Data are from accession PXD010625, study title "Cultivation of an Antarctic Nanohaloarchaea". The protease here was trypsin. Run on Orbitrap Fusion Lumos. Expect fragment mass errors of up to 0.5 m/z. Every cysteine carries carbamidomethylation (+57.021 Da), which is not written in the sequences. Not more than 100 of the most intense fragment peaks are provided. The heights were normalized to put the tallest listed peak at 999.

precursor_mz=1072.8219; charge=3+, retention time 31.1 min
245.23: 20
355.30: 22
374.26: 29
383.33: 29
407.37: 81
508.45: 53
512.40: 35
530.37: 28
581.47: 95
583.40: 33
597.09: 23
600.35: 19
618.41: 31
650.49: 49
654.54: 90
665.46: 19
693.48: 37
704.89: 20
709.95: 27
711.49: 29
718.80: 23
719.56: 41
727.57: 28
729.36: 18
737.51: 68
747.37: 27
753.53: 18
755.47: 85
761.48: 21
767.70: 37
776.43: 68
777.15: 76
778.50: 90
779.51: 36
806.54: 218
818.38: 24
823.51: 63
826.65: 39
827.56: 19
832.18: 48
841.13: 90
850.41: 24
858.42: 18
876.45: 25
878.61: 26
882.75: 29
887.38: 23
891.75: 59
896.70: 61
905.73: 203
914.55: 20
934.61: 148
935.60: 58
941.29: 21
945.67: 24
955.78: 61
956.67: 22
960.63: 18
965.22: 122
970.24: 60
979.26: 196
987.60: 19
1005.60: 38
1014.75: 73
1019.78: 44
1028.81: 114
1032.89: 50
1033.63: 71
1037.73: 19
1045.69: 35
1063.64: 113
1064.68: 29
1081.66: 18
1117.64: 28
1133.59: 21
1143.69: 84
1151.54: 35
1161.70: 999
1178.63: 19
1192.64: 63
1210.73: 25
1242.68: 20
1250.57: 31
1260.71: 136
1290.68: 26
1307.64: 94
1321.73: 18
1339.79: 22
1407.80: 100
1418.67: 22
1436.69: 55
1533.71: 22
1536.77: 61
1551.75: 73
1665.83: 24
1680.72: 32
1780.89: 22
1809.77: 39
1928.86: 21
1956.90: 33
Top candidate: SGGGDRYLKEEDEDEEFVPEGVEAATPYK (prob. 99%)
Modifications: none | Monoisotopic mass: 3215.4419 Da | Precursor mass error: +0.6 ppm | Explained intensity: 64% | Order not shown by the fragments: S1-D5, P19-G21, V22-E23, P27-K29
Peaks accounted for: 407.37 (y3), 508.45 (y4), 650.49 (y6), 878.61 (y8), 1161.70 (y11), 581.47 (y11++), 1260.71 (y12), 1407.80 (y13), 1665.83 (y15), 1780.89 (y16), 955.78 (y17++), 374.26 (b5), 530.37 (b6), 693.48 (b7), 806.54 (b8), 934.61 (b9), 1063.64 (b10), 1192.64 (b11), 597.09 (b11++), 1307.64 (b12), 654.54 (b12++), 1436.69 (b13), 1551.75 (b14), 776.43 (b14++), 1680.72 (b15), 841.13 (b15++), 1809.77 (b16), 905.73 (b16++), 1956.90 (b17), 979.26 (b17++), 1028.81 (b18++), 1143.69 (y11-H2O), 1242.68 (y12-H2O), 1045.69 (b10-H2O), 1290.68 (b12-NH3), 1418.67 (b13-H2O), 1533.71 (b14-H2O), 755.47 (b20-H2O+++), 778.50 (a8)